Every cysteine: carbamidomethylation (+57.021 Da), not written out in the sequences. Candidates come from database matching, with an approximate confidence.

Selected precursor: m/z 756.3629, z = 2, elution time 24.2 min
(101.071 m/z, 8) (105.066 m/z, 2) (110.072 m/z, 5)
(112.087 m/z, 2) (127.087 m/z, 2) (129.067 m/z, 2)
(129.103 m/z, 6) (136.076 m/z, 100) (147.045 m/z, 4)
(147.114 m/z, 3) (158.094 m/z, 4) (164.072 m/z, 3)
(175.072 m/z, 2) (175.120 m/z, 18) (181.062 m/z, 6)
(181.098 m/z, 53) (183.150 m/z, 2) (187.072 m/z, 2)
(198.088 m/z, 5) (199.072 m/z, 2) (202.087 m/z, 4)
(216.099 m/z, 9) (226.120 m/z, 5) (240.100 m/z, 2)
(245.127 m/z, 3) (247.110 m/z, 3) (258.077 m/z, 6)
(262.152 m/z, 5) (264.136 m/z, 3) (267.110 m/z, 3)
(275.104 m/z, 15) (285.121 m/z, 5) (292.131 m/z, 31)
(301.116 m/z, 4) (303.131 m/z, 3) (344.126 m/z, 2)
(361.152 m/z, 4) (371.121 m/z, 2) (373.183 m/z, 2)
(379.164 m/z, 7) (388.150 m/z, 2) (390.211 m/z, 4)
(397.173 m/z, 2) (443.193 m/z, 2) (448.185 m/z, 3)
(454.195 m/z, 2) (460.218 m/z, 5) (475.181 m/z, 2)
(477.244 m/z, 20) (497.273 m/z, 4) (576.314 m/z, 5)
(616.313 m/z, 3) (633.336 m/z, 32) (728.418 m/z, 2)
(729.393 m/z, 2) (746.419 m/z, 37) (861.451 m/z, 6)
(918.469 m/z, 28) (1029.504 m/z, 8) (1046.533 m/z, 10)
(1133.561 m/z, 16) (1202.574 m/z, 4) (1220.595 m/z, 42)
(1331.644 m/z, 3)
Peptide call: YQSSQGDIGVSQSR (confidence 99%)
Modifications: none
Elemental formula: C61H98N20O25
Calculated monoisotopic mass: 1510.7012 Da
Bonds covered: 12 of 13
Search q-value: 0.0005
Protein match: Protein TANC2 (TANC2, Q9HCD6)
Protein positions: 1644-1657
Observed mass: 1510.711 Da
Order not fixed by the main ion series: Y1-Q2
Fragment assignments:
(101.071 m/z, 8)(Q immonium) (105.066 m/z, 2)(?) (110.072 m/z, 5)(?)
(112.087 m/z, 2)(R-NH3 immonium) (127.087 m/z, 2)(?) (129.067 m/z, 2)(?)
(129.103 m/z, 6)(?) (136.076 m/z, 100)(Y immonium) (147.045 m/z, 4)(?)
(147.114 m/z, 3)(?) (158.094 m/z, 4)(y1-NH3) (164.072 m/z, 3)(?)
(175.072 m/z, 2)(internal SS) (175.120 m/z, 18)(y1) (181.062 m/z, 6)(?)
(181.098 m/z, 53)(?) (183.150 m/z, 2)(?) (187.072 m/z, 2)(?)
(198.088 m/z, 5)(internal QS-H2O) (199.072 m/z, 2)(?) (202.087 m/z, 4)(?)
(216.099 m/z, 9)(internal QS) (226.120 m/z, 5)(?) (240.100 m/z, 2)(?)
(245.127 m/z, 3)(y2-NH3) (247.110 m/z, 3)(?) (258.077 m/z, 6)(?)
(262.152 m/z, 5)(y2) (264.136 m/z, 3)(a2) (267.110 m/z, 3)(?)
(275.104 m/z, 15)(b2-NH3) (285.121 m/z, 5)(internal QSS-H2O) (292.131 m/z, 31)(b2)
(301.116 m/z, 4)(internal QGD) (303.131 m/z, 3)(internal QSS) (344.126 m/z, 2)(?)
(361.152 m/z, 4)(b3-H2O) (371.121 m/z, 2)(?) (373.183 m/z, 2)(y3-NH3)
(379.164 m/z, 7)(b3) (388.150 m/z, 2)(internal SQGD) (390.211 m/z, 4)(y3)
(397.173 m/z, 2)(?) (443.193 m/z, 2)(?) (448.185 m/z, 3)(b4-H2O)
(454.195 m/z, 2)(?) (460.218 m/z, 5)(y4-NH3) (475.181 m/z, 2)(?)
(477.244 m/z, 20)(y4) (497.273 m/z, 4)(?) (576.314 m/z, 5)(y5)
(616.313 m/z, 3)(y6-NH3) (633.336 m/z, 32)(y6) (728.418 m/z, 2)(?)
(729.393 m/z, 2)(y7-NH3) (746.419 m/z, 37)(y7) (861.451 m/z, 6)(y8)
(918.469 m/z, 28)(y9) (1029.504 m/z, 8)(y10-NH3) (1046.533 m/z, 10)(y10)
(1133.561 m/z, 16)(y11) (1202.574 m/z, 4)(y12-H2O) (1220.595 m/z, 42)(y12)
(1331.644 m/z, 3)(?)

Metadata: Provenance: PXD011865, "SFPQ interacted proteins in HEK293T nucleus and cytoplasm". Sample origin: Homo sapiens. Sample details: strain: HEK293T; material: cytoplasmic fraction; extract: anti-SFPQ immunoprecipitation. Digestion: trypsin. Instrument: LTQ Orbitrap Elite, HCD.